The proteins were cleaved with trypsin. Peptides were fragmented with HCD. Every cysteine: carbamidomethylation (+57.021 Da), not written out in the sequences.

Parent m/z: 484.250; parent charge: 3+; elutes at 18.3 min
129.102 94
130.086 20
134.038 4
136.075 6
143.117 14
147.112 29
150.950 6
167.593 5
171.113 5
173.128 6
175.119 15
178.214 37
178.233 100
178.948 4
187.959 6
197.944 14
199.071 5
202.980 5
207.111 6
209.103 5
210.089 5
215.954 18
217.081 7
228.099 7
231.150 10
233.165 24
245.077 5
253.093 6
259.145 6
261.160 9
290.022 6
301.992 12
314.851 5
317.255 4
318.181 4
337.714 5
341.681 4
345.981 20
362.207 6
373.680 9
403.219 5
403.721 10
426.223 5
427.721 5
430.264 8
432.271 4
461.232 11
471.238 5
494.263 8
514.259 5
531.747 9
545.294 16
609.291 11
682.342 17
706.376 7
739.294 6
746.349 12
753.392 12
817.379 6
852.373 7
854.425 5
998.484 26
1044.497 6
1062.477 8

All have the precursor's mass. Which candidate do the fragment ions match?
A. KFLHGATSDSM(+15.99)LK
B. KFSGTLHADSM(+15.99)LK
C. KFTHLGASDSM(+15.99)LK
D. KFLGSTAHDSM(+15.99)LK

D - KFLGSTAHDSM(+15.99)LK.

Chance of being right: 0.99
Peak labels: 129.102 [y1-H2O], 130.086 [y1-NH3], 147.112 [y1], 259.145 [b2-NH3], 341.681 [y6-CH4SO^2], 373.680 [y6^2], 430.264 [y4-CH4SO], 494.263 [y4], 531.747 [y10^2], 545.294 [y5-CH4SO], 609.291 [y5], 746.349 [y6], 753.392 [y7-CH4SO], 817.379 [y7], 998.484 [y10-CH4SO], 1044.497 [b10], 1062.477 [y10]